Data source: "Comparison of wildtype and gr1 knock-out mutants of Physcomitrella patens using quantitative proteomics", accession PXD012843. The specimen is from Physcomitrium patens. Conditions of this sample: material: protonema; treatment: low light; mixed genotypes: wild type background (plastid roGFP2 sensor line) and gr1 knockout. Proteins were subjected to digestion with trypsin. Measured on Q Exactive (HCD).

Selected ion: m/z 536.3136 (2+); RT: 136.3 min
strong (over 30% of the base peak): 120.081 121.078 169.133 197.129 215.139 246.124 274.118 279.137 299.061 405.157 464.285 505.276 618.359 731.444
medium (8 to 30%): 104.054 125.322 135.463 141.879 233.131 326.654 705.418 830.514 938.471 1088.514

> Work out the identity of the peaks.
  505.276 y5
  618.359 y6
  731.444 y7
  830.514 y8
  464.285 y9++
  120.081 imm F

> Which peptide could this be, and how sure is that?
1) GSPVILPFGGK	0.99

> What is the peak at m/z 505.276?
m/z 505.276, ion y5, the last 5 residues (PFGGK), charge 1+.

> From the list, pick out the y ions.
y5, y6, y7, y8 and y9.

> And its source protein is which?
allene-oxide cyclase (LOC112280616, A9RB27), residues 25 to 35; the same sequence is also encoded elsewhere (other genes: 1).